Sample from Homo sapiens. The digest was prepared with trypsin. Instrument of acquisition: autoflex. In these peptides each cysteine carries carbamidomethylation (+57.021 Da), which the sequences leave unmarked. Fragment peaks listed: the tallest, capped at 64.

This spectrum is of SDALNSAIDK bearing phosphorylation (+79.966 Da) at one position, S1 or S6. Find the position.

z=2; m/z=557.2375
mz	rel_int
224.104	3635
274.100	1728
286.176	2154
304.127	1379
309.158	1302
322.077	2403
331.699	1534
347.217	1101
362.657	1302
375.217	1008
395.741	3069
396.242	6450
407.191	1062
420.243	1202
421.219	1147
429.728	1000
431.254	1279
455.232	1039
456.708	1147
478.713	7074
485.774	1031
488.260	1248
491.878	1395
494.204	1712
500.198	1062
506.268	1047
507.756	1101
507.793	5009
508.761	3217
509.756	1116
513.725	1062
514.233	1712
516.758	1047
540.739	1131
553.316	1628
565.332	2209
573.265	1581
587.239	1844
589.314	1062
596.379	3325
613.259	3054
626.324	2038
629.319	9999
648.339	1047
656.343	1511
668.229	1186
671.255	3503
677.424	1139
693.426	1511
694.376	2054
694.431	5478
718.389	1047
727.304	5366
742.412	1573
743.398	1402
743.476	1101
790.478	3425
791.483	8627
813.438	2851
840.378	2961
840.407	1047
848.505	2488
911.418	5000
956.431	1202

The evidence from y5 at 613.259, y6 at 727.304 and y8 at 911.418 fits S6 and not S1. The answer is S6, corresponding to SDALNS(+79.97)AIDK.

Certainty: very high, 99%
Peak identities:
629.319,y6-H3PO4
727.304,y6
911.418,y8
613.259,y5
840.378,y7
813.438,y8-H3PO4
274.100,b3
742.412,y7-H3PO4
668.229,b6
513.725,y9 2+
375.217,y3